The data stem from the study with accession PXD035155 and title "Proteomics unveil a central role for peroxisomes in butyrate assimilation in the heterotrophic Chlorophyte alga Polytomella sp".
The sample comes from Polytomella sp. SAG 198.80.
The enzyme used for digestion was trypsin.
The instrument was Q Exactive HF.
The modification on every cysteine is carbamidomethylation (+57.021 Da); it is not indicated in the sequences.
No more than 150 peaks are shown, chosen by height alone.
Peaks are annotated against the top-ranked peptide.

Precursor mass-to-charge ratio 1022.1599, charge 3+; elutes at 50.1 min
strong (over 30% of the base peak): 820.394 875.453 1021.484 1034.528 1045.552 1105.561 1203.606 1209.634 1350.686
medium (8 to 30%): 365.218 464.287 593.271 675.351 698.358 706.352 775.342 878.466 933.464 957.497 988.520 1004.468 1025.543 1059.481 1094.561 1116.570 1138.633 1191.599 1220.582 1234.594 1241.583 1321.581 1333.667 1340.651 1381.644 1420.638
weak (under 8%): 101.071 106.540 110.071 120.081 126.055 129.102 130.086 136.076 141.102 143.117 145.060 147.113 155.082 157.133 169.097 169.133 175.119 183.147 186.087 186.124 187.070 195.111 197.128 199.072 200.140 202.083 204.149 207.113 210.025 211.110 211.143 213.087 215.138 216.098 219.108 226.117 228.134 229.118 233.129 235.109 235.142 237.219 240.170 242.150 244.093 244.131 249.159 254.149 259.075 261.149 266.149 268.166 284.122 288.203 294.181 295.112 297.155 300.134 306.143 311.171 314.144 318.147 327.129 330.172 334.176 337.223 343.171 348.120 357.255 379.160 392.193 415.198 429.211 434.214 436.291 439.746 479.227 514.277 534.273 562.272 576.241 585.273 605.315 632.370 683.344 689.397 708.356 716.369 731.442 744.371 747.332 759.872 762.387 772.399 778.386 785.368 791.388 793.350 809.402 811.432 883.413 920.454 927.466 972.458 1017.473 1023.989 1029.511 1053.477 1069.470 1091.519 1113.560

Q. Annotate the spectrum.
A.
mz,ion
820.39,y7
1034.53,y9
1105.56,y10
464.29,b5
933.46,y8
1138.63,b11
365.22,b4
706.35,y6
1234.59,y11
593.27,y5
1381.64,y12
878.47,b9
1025.54,b10
675.35,PGIM[+15.9949]FL internal
479.23,y4
731.44,b8
436.29,a5
747.33,y13-NH3^2+
415.20,PGIM[+15.9949] internal
337.22,a4
392.19,y3
197.13,b2
429.21,NLNS internal
576.24,y5-NH3
268.17,PAV internal
169.13,a2
294.18,b3
120.08,imm. F
266.15,PPA internal
348.12,M[+15.9949]EA internal
318.15,GIM[+15.9949] internal
129.10,y1-H2O
202.08,SGG internal
147.11,y1
254.15,VPG internal
244.13,y2-NH3
101.07,imm. Q
130.09,y1-NH3

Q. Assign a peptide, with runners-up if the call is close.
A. VPPAVPGIM[+15.9949]FLSGGQSEM[+15.9949]EATLNLNSMNK (99%)

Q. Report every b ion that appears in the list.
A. b2, b3, b4, b5, b8, b9, b10 and b11.